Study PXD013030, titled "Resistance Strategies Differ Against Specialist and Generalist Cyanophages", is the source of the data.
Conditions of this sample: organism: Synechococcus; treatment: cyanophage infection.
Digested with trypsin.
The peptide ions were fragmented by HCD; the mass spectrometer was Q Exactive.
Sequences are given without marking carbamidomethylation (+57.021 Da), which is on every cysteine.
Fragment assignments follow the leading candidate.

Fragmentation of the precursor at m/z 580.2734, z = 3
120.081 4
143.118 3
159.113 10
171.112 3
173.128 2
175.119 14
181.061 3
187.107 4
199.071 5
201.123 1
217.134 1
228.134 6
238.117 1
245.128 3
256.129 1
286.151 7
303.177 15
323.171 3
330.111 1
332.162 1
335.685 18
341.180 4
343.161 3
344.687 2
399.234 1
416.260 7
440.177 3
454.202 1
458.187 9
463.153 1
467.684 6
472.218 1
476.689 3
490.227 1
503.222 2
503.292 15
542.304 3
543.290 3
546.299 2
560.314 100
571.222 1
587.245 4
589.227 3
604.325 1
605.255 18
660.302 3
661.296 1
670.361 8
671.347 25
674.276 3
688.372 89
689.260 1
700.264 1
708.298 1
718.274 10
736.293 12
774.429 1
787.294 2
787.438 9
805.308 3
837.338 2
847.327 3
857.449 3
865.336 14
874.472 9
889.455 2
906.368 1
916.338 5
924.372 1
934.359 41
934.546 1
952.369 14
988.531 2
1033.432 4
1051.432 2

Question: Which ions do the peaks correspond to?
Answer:
y1 +R: 175.12
y2 +Q: 303.18
y3 +I: 416.26
y4 +S: 503.29
y5 +G: 560.31
y6 +Q: 688.37
y6++: 344.69
y7 +V: 787.44
y8 +S: 874.47
b2 +FP: 245.13
b3 +S: 332.16
b5 +AS: 490.23
b6 +D: 605.26
b7 +M: 736.29
b8 +E: 865.34
b9 +S: 952.37
b10 +V: 1051.43
y2-NH3: 286.15
y3-NH3: 399.23
y5-H2O: 542.30
y5-NH3: 543.29
y6-H2O: 670.36
y6-NH3: 671.35
y6-H2O++: 335.69
y8-NH3: 857.45
y12-NH3++: 660.30
b5-H2O: 472.22
b6-H2O: 587.25
b8-H2O: 847.33
b9-H2O: 934.36
b10-H2O: 1033.43
a2: 217.13
a7: 708.30
a8: 837.34
a9: 924.37
int SV-CO: 159.11
int SI-CO: 173.13
int SV: 187.11
int SI: 201.12
int VQ: 228.13
int PSA-H2O: 238.12
int PSA: 256.13
int PSAS: 343.16
int PSASD: 458.19
int PSASDM: 589.23
immonium F: 120.08

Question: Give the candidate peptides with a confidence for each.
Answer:
1) FPSASDMESVQGSIQR - 0.98

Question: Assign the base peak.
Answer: m/z 560.314 is due to y5, that is, the last 5 residues (GSIQR), charge 1+.

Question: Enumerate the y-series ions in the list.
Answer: y1, y2, y3, y4, y5, y6, y7 and y8.

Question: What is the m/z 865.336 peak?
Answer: m/z 865.336: b8, the first 8 residues (FPSASDME), charge 1+.

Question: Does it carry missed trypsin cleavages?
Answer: Zero missed sites.